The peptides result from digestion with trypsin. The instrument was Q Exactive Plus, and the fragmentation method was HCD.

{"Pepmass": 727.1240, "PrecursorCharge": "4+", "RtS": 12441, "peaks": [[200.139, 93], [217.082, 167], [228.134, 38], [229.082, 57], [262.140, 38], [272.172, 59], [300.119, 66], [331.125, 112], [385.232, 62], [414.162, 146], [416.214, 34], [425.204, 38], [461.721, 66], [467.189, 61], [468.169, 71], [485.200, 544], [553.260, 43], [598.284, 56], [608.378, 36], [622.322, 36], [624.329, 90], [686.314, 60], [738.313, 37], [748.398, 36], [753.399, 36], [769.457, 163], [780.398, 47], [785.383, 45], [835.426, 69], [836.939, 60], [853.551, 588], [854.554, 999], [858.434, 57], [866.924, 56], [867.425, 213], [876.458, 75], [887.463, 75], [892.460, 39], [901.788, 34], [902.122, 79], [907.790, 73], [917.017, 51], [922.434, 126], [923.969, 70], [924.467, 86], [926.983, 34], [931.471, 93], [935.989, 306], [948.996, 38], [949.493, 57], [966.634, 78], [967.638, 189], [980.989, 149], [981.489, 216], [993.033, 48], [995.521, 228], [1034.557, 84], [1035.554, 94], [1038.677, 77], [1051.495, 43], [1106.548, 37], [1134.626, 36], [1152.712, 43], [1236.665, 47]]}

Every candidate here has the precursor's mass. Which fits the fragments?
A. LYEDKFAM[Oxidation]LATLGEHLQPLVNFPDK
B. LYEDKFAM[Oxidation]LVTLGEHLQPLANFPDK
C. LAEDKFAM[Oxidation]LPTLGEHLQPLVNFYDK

C
Matched b and y ions per candidate: 3 for A, 3 for B and 15 for C.

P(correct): 99%
Matched peaks: 262.140 y2, 425.204 y3, 461.721 b8++, 624.329 y16+++, 686.314 y5, 780.398 y13++, 785.383 y6, 836.939 y14++, 858.434 b8-CH4SO, 887.463 y15++, 907.790 y23+++, 922.434 b8, 926.983 y16-H2O++, 931.471 y24+++, 935.989 y16++, 995.521 y8, 1106.548 y9-NH3, 1236.665 y10